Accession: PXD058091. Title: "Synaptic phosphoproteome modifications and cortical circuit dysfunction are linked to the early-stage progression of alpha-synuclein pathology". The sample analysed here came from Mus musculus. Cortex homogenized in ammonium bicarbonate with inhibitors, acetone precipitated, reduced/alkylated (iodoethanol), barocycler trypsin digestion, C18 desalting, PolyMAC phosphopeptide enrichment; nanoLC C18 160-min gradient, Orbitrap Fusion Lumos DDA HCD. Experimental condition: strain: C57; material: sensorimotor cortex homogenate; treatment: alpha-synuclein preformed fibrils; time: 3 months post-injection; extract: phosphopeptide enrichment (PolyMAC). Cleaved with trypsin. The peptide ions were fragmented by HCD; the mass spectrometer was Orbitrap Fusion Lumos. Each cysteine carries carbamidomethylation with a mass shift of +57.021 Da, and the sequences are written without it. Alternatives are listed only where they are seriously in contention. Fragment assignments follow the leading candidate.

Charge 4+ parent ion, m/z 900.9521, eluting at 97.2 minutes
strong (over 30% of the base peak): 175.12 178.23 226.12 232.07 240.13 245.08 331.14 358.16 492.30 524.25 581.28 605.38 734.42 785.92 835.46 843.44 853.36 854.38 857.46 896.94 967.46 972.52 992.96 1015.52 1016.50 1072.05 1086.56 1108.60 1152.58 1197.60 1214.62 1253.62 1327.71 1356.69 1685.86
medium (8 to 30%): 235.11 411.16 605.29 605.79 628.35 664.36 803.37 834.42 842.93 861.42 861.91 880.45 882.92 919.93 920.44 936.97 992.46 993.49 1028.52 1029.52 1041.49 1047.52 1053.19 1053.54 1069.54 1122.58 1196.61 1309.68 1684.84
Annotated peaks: 175.12 is y1 +R; 492.30 is y4 +VFA; 605.38 is y5 +I; 734.42 is y6 +E; 835.46 is y7 +T; 972.52 is y8 +H; 1086.56 is y9 +N; 1214.62 is y10 +Q; 1327.71 is y11 +L; 664.36 is y11^2+; 1684.84 is y14 +DEI; 842.93 is y14^2+; 1028.52 is y17^2+ +EQ(deam)I; 1072.05 is y18^2+ +S; 1122.58 is y19^2+ +T; 1253.62 is y21^2+ +DF; 1053.19 is y27^3+; 232.07 is b2 +AC; 331.14 is b3 +V; 581.28 is b5 +IH; 854.38 is b8 +GTD; 967.46 is b9 +L; 605.79 is b11^2+ +KD; 1069.54 is y9-NH3; 1196.61 is y10-H2O; 1197.60 is y10-NH3; 1309.68 is y11-H2O; 834.42 is y14-NH3^2+; 245.08 is internal DE; 358.16 is internal Q(deam)ID; 411.16 is internal HGTD
Assignment: ACVIHGTDLKDFTSEQ(deam)IDEILQNHTEIVFAR (55%); or ACVIHGTDLKDFTSEQIDEILQNHTEIVFAR at M+1 (35%)
From protein: Sodium/potassium-transporting ATPase subunit alpha-3 (Atp1a3, Q6PIC6); Taxon: Mus musculus; Observed mass: 3599.779 Da